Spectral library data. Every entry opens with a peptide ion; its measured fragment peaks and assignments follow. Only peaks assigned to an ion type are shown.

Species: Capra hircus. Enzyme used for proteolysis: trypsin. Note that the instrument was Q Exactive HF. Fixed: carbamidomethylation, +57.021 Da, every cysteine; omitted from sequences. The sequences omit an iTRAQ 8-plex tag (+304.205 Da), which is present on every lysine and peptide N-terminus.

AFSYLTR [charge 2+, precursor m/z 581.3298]
mz[112.087] = 0.144 = imm(R-NH3)
mz[136.076] = 0.651 = imm(Y)
mz[158.092] = 0.283 = y1-NH3
mz[175.119] = 1.000 = y1
mz[259.140] = 0.343 = y2-NH3
mz[276.167] = 0.136 = y2
mz[348.251] = 0.092 = a1
mz[372.224] = 0.167 = y3-NH3
mz[376.246] = 0.627 = b1
mz[389.249] = 0.150 = y3
mz[495.319] = 0.087 = a2
mz[523.317] = 0.215 = b2
mz[552.313] = 0.142 = y4
mz[592.333] = 0.288 = b3-H2O
mz[610.347] = 0.340 = b3
mz[639.342] = 0.239 = y5
mz[745.411] = 0.137 = a4
mz[755.403] = 0.159 = b4-H2O
mz[773.409] = 0.197 = b4
mz[786.414] = 0.348 = y6
How sure: 0.99

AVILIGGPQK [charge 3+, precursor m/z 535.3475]
mz[101.071] = 0.084 = imm(Q)
mz[127.087] = 0.130 = int. GP-CO
mz[155.082] = 0.069 = int. GP
mz[171.113] = 0.028 = int. IG
mz[198.124] = 0.036 = int. PQ-CO
mz[199.181] = 0.047 = int. IL-CO
mz[212.103] = 0.020 = int. GGP
mz[226.119] = 0.119 = int. PQ
mz[227.176] = 0.031 = int. IL
mz[228.135] = 0.019 = int. IGG
mz[305.209] = 0.133 = whole tag
mz[330.203] = 0.119 = y3-NH3++
mz[338.717] = 0.283 = y3++
mz[348.251] = 0.040 = a1
mz[367.229] = 0.030 = y4++
mz[376.246] = 0.592 = b1
mz[447.320] = 0.143 = a2
mz[451.314] = 0.421 = y1
mz[475.314] = 1.000 = b2
mz[560.404] = 0.100 = a3
mz[561.361] = 0.034 = y2-H2O
mz[562.347] = 0.207 = y2-NH3
mz[579.373] = 0.104 = y2
mz[588.399] = 0.938 = b3
mz[673.490] = 0.038 = a4
mz[676.427] = 0.100 = y3
mz[701.482] = 0.355 = b4
mz[733.445] = 0.069 = y4
mz[790.471] = 0.145 = y5
mz[814.571] = 0.023 = b5
How sure: 0.99

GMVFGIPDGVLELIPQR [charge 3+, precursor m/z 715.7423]
mz[175.120] = 0.595 = y1
mz[213.087] = 0.220 = int. PD
mz[270.109] = 0.694 = int. PDG
mz[362.232] = 0.364 = b1
mz[369.175] = 0.178 = int. PDGV
mz[383.205] = 0.345 = y3-NH3
mz[400.232] = 0.523 = y3
mz[493.270] = 0.558 = b2
mz[592.335] = 0.443 = b3
mz[626.402] = 0.418 = y5
mz[739.409] = 0.234 = b4
mz[755.443] = 0.213 = y6
mz[796.433] = 1.000 = b5
mz[868.539] = 0.353 = y7
mz[909.524] = 0.347 = b6
How sure: 0.90

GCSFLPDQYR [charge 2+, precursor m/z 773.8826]
mz[101.071] = 0.087 = imm(Q)
mz[112.087] = 0.076 = imm(R-NH3)
mz[136.076] = 0.143 = imm(Y)
mz[158.092] = 0.213 = y1-NH3
mz[175.119] = 0.577 = y1
mz[213.087] = 0.120 = int. PD
mz[244.093] = 0.059 = int. DQ
mz[321.156] = 0.086 = y2-NH3
mz[338.181] = 0.105 = y2
mz[341.145] = 0.334 = int. PDQ
mz[362.230] = 0.276 = b1
mz[448.232] = 0.103 = y3-H2O
mz[449.214] = 0.099 = y3-NH3
mz[466.240] = 1.000 = y3
mz[494.265] = 0.116 = a2
mz[504.210] = 0.100 = int. PDQY
mz[522.260] = 0.106 = b2
mz[564.238] = 0.070 = y4-NH3
mz[581.293] = 0.123 = a3
mz[591.277] = 0.096 = b3-H2O
mz[609.291] = 0.224 = b3
mz[661.294] = 0.306 = y5-NH3
mz[678.318] = 0.423 = y5
mz[728.365] = 0.285 = a4
mz[738.343] = 0.135 = b4-H2O
mz[756.360] = 0.349 = b4
mz[791.406] = 0.144 = y6
mz[841.446] = 0.120 = a5
mz[869.443] = 0.237 = b5
mz[938.469] = 0.107 = y7
mz[1025.508] = 0.211 = y8
mz[1081.538] = 0.075 = b7
mz[1185.533] = 0.117 = y9
How sure: 0.99